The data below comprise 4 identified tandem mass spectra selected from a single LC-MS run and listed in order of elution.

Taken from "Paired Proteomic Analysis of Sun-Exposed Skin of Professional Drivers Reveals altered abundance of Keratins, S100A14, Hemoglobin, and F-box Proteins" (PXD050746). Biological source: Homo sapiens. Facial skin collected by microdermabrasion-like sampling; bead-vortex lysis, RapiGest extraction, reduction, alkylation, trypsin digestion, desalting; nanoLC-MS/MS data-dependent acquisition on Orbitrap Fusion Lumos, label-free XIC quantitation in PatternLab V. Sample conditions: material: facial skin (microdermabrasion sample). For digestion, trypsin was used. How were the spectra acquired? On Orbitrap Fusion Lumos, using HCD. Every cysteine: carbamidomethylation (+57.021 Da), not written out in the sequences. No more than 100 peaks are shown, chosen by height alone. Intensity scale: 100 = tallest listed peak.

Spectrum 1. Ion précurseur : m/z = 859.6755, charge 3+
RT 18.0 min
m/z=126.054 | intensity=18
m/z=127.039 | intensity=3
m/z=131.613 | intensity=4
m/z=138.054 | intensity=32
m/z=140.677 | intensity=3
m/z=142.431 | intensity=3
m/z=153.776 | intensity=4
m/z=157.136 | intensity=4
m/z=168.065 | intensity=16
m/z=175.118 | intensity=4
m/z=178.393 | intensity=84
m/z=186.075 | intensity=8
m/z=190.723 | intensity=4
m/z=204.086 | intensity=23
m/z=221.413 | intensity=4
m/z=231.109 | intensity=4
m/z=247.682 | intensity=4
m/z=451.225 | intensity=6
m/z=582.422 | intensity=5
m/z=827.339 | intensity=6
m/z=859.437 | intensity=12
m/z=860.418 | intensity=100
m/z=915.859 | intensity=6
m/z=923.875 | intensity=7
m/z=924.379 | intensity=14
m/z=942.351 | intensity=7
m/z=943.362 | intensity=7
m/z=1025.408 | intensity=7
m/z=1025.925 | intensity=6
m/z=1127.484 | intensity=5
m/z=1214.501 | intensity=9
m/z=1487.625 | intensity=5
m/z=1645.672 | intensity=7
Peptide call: SN(HexNAc2Hex2)GTGSESGKDTCDEFR
Assignment confidence: probable, 90%
Runners-up: none close
Theoretical neutral mass: 2576.0079 Da
Source protein: Serine protease inhibitor Kazal-type 5 (SPINK5, Q9NQ38)
Residues the ladder does not order: S1-N2, G3-T4, G5-E7, G9-K10, T12-D14, E15-F16
Assignments: 138.054 [ox HexNAc fragment] | 168.065 [ox HexNAc-2H2O] | 175.118 [y1] | 186.075 [ox HexNAc-H2O] | 204.086 [ox HexNAc] | 231.109 [a3] | 451.225 [y3] | 827.339 [y6] | 923.875 [Y0^2] | 924.379 [Y0^2 isotope] | 942.351 [y7] | 943.362 [y7 isotope] | 1025.408 [Y1^2] | 1127.484 [y9] | 1214.501 [y10] | 1487.625 [y13] | 1645.672 [y15]

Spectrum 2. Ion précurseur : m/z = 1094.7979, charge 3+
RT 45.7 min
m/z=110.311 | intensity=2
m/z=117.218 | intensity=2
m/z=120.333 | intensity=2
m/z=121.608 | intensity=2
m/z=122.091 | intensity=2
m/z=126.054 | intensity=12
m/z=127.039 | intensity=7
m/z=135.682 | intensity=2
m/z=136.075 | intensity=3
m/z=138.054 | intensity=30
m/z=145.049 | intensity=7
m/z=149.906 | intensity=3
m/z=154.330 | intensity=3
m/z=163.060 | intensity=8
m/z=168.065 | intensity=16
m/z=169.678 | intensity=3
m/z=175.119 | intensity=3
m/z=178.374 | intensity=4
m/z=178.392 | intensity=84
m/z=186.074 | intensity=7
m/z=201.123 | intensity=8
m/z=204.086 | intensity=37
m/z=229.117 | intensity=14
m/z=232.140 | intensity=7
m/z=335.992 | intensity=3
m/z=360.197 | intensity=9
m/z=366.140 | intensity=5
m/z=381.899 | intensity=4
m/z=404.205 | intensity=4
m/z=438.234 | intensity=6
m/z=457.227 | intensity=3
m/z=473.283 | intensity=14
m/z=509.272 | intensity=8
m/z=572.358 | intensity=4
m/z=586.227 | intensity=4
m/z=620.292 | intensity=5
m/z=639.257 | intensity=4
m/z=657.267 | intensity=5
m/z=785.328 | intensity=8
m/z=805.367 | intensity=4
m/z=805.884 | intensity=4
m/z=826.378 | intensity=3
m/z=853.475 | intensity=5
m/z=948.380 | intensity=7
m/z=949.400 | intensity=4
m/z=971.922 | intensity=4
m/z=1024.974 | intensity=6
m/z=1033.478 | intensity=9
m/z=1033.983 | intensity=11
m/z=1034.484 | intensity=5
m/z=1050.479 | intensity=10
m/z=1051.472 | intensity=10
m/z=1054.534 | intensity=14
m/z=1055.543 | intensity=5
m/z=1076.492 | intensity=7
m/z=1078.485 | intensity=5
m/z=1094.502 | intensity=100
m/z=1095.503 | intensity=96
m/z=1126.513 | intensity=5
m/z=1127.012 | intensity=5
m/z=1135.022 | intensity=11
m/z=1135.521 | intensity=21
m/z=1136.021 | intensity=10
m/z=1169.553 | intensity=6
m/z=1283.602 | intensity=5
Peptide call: DIVEYYNDSNGSHVLQGR with an N-glycan of composition HexNAc2Hex5 (+1216.423 Da) (unlocalised)
Assignment confidence: probable, 90%
Runners-up: none close
Assignments: 136.075 [imm. Y] | 138.054 [ox HexNAc fragment] | 168.065 [ox HexNAc-2H2O] | 175.119 [y1] | 186.074 [ox HexNAc-H2O] | 201.123 [a2] | 204.086 [ox HexNAc] | 229.117 [b2] | 232.140 [y2] | 360.197 [y3] | 366.140 [ox HexHexNAc] | 457.227 [b4] | 473.283 [y4] | 572.358 [y5] | 620.292 [b5] | 805.367 [y14^2] | 853.475 [y8] | 1033.478 [Y0^2] | 1033.983 [Y0^2 isotope] | 1034.484 [Y0^2 2nd isotope] | 1054.534 [y10] | 1055.543 [y10 isotope] | 1135.022 [Y1^2] | 1135.521 [Y1^2 isotope] | 1136.021 [Y1^2 2nd isotope] | 1169.553 [y11] | 1283.602 [y12]

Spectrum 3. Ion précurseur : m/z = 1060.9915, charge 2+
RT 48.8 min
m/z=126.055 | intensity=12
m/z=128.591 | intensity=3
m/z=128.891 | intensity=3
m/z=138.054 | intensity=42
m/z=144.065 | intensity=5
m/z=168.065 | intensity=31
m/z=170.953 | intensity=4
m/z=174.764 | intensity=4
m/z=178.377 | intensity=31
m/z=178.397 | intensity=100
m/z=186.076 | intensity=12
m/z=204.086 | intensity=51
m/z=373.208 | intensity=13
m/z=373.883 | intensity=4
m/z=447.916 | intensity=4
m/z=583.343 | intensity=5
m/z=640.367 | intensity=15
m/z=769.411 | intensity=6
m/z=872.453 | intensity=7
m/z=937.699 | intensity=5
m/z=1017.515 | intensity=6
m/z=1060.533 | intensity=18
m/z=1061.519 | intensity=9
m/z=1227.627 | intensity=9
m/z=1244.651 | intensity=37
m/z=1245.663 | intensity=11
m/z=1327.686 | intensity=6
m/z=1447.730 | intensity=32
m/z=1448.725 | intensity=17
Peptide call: NLTFEGPLPEK with an N-glycan of about 876 Da, composition not settled
Assignment confidence: probable, 90%
Runners-up: none close
Assignments: 138.054 [ox HexNAc fragment] | 144.065 [ox HexNAc fragment] | 168.065 [ox HexNAc-2H2O] | 186.076 [ox HexNAc-H2O] | 204.086 [ox HexNAc] | 373.208 [y3] | 583.343 [y5] | 640.367 [y6] | 769.411 [y7] | 872.453 [b8] | 1017.515 [y9] | 1244.651 [Y0] | 1245.663 [Y0 isotope] | 1447.730 [Y1] | 1448.725 [Y1 isotope]

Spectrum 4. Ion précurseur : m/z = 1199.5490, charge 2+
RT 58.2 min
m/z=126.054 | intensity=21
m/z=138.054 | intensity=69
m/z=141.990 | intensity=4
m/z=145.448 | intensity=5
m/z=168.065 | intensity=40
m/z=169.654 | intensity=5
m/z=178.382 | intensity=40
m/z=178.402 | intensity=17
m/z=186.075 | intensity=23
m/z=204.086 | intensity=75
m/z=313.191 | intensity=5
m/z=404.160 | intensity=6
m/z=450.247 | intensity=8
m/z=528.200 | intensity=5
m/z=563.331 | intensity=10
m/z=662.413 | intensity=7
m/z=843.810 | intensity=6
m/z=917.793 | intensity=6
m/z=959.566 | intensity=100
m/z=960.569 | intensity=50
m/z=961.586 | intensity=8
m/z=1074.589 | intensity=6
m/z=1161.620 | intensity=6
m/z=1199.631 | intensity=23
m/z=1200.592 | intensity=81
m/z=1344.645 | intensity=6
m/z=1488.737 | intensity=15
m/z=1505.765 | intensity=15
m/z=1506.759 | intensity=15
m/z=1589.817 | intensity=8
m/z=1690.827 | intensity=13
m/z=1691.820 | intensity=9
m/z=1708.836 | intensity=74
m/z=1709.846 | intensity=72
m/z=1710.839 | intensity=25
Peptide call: EN(HexNAc2Hex3)TSDPSLVIAFGR
Assignment confidence: probable, 90%
Runners-up: none close
Theoretical neutral mass: 2397.0694 Da
Source protein: Lysosome-associated membrane glycoprotein 1 (LAMP1, P11279)
Residues the ladder does not order: E1-T3, P6-V9, A11-R14
Assignments: 138.054 [ox HexNAc fragment] | 168.065 [ox HexNAc-2H2O] | 186.075 [ox HexNAc-H2O] | 204.086 [ox HexNAc] | 450.247 [y4] | 528.200 [ox Hex2HexNAc] | 563.331 [y5] | 959.566 [y9] | 960.569 [y9 isotope] | 1074.589 [y10] | 1161.620 [y11] | 1505.765 [Y0] | 1506.759 [Y0 isotope] | 1708.836 [Y1] | 1709.846 [Y1 isotope] | 1710.839 [Y1 2nd isotope]